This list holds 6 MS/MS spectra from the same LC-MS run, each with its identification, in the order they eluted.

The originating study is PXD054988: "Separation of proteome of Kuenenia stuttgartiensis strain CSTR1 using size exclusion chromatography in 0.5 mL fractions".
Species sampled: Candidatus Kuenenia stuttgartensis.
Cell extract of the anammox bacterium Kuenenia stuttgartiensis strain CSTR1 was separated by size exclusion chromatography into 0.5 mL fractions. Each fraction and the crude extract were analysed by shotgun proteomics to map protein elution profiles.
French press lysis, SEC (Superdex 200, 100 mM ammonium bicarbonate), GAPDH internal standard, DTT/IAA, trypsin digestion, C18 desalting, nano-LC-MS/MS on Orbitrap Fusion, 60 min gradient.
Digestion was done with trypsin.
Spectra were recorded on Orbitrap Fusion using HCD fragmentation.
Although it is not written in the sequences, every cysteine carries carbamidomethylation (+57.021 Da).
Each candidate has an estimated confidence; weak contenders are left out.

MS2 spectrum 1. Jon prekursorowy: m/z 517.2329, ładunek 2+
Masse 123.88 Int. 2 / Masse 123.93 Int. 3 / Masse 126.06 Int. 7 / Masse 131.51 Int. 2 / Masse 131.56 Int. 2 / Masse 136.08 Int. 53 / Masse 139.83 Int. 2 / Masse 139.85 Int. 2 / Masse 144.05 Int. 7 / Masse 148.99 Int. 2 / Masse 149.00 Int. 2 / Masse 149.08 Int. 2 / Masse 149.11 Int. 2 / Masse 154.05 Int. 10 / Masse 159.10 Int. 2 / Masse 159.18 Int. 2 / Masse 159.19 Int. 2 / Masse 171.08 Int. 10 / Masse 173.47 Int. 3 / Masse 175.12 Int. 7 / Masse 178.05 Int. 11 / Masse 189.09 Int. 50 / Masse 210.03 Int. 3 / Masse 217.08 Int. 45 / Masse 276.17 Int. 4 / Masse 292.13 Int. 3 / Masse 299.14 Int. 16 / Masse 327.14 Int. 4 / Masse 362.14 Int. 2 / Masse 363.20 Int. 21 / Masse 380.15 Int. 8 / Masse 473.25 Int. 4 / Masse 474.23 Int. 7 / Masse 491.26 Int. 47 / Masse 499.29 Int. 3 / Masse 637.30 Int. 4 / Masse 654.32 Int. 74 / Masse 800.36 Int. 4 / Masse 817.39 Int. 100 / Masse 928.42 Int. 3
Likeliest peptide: SEYYQSTR
Confidence: very strong
Matched peaks: 817.39 [y(6)+], 654.32 [y(5)+], 136.08 [imm. Y], 189.09 [a(2)+], 491.26 [y(4)+], 217.08 [b(2)+], 363.20 [y(3)+], 299.14 [int. YY-CO], 380.15 [b(3)+], 474.23 [y(4)-NH3+], 175.12 [y(1)+], 473.25 [y(4)-H2O+], 276.17 [y(2)+], 637.30 [y(5)-NH3+], 327.14 [int. YY], 800.36 [y(6)-NH3+], 292.13 [int. YQ], 928.42 [y(7)-H2O+], 362.14 [b(3)-H2O+]

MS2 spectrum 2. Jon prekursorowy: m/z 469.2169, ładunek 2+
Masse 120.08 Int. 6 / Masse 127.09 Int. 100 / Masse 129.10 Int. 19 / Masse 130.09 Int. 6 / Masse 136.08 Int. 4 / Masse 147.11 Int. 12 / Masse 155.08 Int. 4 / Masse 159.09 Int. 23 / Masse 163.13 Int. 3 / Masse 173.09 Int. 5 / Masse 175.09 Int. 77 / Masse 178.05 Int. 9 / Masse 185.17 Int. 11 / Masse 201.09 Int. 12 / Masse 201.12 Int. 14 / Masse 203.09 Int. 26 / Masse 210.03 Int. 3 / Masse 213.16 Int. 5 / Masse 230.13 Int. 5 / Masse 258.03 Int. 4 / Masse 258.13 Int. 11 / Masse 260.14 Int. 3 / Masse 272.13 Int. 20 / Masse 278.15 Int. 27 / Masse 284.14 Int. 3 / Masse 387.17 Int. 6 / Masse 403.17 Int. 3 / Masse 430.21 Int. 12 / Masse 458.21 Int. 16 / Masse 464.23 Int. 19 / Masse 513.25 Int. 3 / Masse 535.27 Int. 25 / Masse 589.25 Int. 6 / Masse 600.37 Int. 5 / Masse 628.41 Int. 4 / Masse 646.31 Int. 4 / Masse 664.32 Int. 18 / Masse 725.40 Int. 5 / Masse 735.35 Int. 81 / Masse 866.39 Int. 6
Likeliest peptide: AMAEAWMK
Confidence: very strong
Matched peaks: 735.35 [y(6)+], 175.09 [a(2)+], 278.15 [y(2)+], 203.09 [b(2)+], 535.27 [y(4)+], 159.09 [imm. W], 272.13 [int. AEA], 464.23 [y(3)+], 129.10 [y(1)-H2O+], 664.32 [y(5)+], 458.21 [int. AEAW], 147.11 [y(1)+], 201.09 [int. AE], 258.13 [int. AW], 866.39 [y(7)+], 387.17 [int. EAW], 130.09 [y(1)-NH3+], 173.09 [int. AE-CO], 230.13 [int. AW-CO], 646.31 [y(5)-H2O+], 260.14 [y(2)-H2O+], 403.17 [b(4)+]

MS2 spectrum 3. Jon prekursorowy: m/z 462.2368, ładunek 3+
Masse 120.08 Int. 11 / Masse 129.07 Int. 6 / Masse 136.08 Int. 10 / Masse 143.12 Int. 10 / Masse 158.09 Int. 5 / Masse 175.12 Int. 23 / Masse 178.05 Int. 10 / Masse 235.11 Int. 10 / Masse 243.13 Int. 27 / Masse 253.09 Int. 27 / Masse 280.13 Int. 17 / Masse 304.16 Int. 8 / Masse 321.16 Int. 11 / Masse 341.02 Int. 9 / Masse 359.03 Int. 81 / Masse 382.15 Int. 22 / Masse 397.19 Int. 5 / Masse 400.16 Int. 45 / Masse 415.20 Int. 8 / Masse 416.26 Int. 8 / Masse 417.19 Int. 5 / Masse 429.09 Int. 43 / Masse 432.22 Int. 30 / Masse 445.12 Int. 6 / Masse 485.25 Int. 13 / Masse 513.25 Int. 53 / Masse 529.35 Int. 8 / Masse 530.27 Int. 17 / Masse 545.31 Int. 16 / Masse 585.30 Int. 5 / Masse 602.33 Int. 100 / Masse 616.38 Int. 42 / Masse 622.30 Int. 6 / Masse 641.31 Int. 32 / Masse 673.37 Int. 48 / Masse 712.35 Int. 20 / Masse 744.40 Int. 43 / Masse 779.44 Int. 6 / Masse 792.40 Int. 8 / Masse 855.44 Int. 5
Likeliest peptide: HDFIQAAGLQER
Confidence: very strong
Matched peaks: 602.33 [y(5)+], 513.25 [b(4)+], 673.37 [y(6)+], 400.16 [b(3)+], 744.40 [y(7)+], 641.31 [b(5)+], 432.22 [y(3)+], 253.09 [b(2)+], 175.12 [y(1)+], 382.15 [b(3)-H2O+], 712.35 [b(6)+], 545.31 [y(4)+], 485.25 [a(4)+], 321.16 [b(5)++], 120.08 [imm. F], 304.16 [y(2)+], 415.20 [y(3)-NH3+], 129.07 [int. AG], 158.09 [y(1)-NH3+], 585.30 [y(5)-NH3+], 855.44 [y(8)-NH3+]

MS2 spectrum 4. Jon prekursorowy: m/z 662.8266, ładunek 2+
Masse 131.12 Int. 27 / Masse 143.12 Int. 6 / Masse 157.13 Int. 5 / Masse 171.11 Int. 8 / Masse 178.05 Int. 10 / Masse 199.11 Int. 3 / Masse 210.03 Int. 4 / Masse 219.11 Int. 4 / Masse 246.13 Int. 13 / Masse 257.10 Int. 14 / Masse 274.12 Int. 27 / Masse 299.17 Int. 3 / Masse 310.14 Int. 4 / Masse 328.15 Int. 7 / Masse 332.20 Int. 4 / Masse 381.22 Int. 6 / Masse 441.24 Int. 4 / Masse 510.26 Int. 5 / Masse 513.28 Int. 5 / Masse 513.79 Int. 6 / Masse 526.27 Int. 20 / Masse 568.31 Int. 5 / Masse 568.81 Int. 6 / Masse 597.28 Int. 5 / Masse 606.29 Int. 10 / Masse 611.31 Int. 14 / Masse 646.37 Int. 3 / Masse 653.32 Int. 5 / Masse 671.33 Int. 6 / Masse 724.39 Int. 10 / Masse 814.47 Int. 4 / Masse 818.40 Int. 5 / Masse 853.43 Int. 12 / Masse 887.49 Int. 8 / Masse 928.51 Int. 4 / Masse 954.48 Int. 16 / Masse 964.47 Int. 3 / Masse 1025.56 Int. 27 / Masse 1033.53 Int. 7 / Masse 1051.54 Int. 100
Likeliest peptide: ICPTEITEFSK
Confidence: very strong
Matched peaks: 1051.54 [y(9)+], 274.12 [b(2)+], 526.27 [y(9)++], 954.48 [y(8)+], 611.31 [y(5)+], 246.13 [a(2)+], 853.43 [y(7)+], 606.29 [y(10)++], 724.39 [y(6)+], 171.11 [int. PT-CO], 328.15 [int. PTE], 1033.53 [y(9)-H2O+], 671.33 [int. PTEITE], 381.22 [y(3)+], 597.28 [y(10)-H2O++], 510.26 [y(4)+], 441.24 [int. PTEI], 310.14 [int. PTE-H2O], 199.11 [int. PT]

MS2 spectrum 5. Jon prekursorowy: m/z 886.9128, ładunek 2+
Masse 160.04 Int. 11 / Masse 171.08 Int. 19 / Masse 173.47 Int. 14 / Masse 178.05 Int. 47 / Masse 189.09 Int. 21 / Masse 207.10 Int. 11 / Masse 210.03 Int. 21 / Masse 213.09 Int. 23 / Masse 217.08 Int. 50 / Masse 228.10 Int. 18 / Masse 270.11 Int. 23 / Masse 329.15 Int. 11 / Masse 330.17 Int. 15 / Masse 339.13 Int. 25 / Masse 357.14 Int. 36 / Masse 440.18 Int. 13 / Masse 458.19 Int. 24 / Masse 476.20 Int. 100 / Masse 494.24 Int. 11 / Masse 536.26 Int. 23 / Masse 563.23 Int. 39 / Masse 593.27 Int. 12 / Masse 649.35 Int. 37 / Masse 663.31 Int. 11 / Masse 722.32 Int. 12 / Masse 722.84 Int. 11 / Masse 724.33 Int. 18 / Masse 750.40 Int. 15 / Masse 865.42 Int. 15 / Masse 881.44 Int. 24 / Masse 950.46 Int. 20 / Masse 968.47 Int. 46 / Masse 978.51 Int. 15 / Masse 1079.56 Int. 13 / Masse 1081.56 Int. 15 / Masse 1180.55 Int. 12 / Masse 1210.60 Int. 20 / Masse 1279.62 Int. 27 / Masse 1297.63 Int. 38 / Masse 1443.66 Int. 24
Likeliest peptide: TDLPGPFHITMSPDGST
Confidence: very strong
Matched peaks: 476.20 [y(5)+], 217.08 [b(2)+], 563.23 [y(6)+], 1297.63 [b(12)+], 649.35 [int. PGPFHI], 357.14 [int. SPDG], 1279.62 [b(12)-H2O+], 458.19 [y(5)-H2O+], 1443.66 [y(14)+], 270.11 [int. PDG], 213.09 [int. PD], 536.26 [int. PGPFH], 189.09 [a(2)+], 1210.60 [b(11)+], 865.42 [b(8)+], 330.17 [b(3)+], 978.51 [b(9)+], 1079.56 [b(10)+], 207.10 [y(2)+]

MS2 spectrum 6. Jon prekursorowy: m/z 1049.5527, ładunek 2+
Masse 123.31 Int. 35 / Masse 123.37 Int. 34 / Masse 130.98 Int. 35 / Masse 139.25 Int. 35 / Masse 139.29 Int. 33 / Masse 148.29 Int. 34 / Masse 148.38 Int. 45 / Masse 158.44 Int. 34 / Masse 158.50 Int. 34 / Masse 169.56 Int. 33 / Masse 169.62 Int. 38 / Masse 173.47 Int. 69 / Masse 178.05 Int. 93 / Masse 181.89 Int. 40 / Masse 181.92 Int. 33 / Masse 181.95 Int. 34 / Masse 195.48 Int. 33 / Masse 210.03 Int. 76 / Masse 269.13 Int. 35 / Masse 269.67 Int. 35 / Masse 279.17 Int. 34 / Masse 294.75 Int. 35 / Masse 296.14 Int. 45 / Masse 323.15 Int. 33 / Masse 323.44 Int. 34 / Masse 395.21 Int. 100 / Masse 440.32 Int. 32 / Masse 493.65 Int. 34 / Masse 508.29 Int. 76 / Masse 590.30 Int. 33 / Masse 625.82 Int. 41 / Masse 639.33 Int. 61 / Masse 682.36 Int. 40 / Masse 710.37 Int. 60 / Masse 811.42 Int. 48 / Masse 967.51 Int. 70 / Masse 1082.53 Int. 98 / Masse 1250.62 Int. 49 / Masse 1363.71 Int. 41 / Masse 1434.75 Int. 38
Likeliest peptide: ASHVIMATGVDPALAQGTVLF
Confidence: very strong
Matched peaks: 395.21 [b(4)+], 1082.53 [b(11)+], 508.29 [b(5)+], 967.51 [b(10)+], 639.33 [b(6)+], 710.37 [b(7)+], 1250.62 [b(13)+], 811.42 [b(8)+], 296.14 [b(3)+], 625.82 [b(13)++], 1363.71 [b(14)+], 682.36 [b(14)++], 1434.75 [b(15)+], 279.17 [y(2)+], 590.30 [b(12)++]